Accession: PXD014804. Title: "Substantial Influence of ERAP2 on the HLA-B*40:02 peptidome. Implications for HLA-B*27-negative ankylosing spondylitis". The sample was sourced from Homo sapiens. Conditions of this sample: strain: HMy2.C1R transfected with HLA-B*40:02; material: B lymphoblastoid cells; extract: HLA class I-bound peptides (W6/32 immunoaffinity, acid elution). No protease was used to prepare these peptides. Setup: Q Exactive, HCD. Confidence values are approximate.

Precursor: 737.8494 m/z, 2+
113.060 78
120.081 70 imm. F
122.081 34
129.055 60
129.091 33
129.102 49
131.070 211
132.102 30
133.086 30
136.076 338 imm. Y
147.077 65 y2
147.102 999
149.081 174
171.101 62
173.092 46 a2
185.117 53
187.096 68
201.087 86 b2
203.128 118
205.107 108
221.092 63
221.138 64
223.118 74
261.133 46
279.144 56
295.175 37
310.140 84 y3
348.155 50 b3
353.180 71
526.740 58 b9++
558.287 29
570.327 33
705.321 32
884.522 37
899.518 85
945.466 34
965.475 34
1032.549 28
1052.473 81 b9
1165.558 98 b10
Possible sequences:
* AEFLM(ox)KNSDLYGA (very likely)
Molecular formula: C65H99N15O22S; Precursor error: +2.2 ppm; Bonds covered: 5 of 12; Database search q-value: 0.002; Observed mass: 1473.684 Da; Order taken from the database: A1-E2, L4-D9, G12-A13